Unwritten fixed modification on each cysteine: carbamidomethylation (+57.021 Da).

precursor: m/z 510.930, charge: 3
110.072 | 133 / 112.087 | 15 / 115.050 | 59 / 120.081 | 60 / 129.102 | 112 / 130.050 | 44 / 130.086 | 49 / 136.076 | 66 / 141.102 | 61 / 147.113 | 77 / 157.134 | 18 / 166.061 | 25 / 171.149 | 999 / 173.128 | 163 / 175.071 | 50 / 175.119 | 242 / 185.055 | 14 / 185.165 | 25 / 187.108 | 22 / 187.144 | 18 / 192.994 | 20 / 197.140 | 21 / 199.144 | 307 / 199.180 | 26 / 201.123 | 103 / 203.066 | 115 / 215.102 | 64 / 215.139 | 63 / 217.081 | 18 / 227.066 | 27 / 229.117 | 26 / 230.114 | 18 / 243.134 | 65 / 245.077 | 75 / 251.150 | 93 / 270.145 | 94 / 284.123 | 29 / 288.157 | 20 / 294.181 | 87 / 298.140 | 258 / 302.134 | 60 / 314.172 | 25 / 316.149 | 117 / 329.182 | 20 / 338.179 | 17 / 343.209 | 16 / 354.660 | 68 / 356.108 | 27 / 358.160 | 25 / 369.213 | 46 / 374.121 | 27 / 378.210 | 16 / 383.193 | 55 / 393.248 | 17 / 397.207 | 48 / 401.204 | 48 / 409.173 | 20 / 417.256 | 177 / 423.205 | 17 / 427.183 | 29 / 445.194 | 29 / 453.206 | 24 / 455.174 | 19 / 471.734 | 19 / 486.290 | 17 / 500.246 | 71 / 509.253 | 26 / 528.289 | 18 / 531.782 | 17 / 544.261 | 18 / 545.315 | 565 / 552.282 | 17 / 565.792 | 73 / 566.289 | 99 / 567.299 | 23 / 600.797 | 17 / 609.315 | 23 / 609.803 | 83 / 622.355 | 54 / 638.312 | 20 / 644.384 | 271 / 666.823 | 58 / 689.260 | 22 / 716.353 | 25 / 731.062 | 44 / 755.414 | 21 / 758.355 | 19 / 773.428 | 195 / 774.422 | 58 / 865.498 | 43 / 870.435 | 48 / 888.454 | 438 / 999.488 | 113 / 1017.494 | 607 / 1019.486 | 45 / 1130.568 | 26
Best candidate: VVDSIEDEVQK(+114.04)R, secure, 99%
Chemical formula: C63H107N19O25 | Calculated mass: 1529.7685 Da | Share of listed intensity explained: 75% | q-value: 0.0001
Fragment annotation: 112.09 is Imm-R-17; 171.15 is a2; 173.13 is internal SI-28; 175.07 is internal DS-28; 175.12 is y1; 185.06 is internal DS-18; 187.11 is internal VD-28; 199.14 is b2; 201.12 is internal SI; 203.07 is internal DS; 215.10 is internal VD; 215.14 is internal IE-28; 217.08 is internal ED-28; 227.07 is internal ED-18; 229.12 is internal EV; 243.13 is internal IE; 245.08 is internal ED; 284.12 is internal VDS-18; 298.14 is internal DSI-18; 302.13 is internal VDS; 314.17 is b3; 316.15 is internal DSI; 356.11 is internal EDE-18; 358.16 is internal IED; 374.12 is internal EDE; 378.21 is y5-18^2+; 383.19 is b4-18; 401.20 is b4; 417.26 is y2; 445.19 is internal DSIE; 500.25 is y7-18^2+; 509.25 is y7^2+; 528.29 is y3-17; 545.32 is y3; 565.79 is y8^2+; 566.29 is y8^2+ M+1; 600.80 is y9-17^2+; 609.32 is y9^2+; 644.38 is y4; 666.82 is y10^2+; 716.35 is y11^2+; 755.41 is y5-18; 758.36 is b7; 773.43 is y5; 870.44 is y6-18; 888.45 is y6; 999.49 is y7-18; 1017.49 is y7; 1130.57 is y8

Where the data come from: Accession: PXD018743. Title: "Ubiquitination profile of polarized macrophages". The sample was prepared from Mus musculus. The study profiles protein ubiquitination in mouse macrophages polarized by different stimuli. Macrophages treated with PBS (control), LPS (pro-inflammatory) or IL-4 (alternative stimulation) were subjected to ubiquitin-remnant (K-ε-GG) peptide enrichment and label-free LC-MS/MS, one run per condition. The sample: material: macrophages; treatment: vehicle (PBS); extract: K-ε-GG ubiquitin remnant peptide enrichment. Enzyme used for proteolysis: trypsin. The fragmentation method was HCD, and the measurements were made on Q Exactive.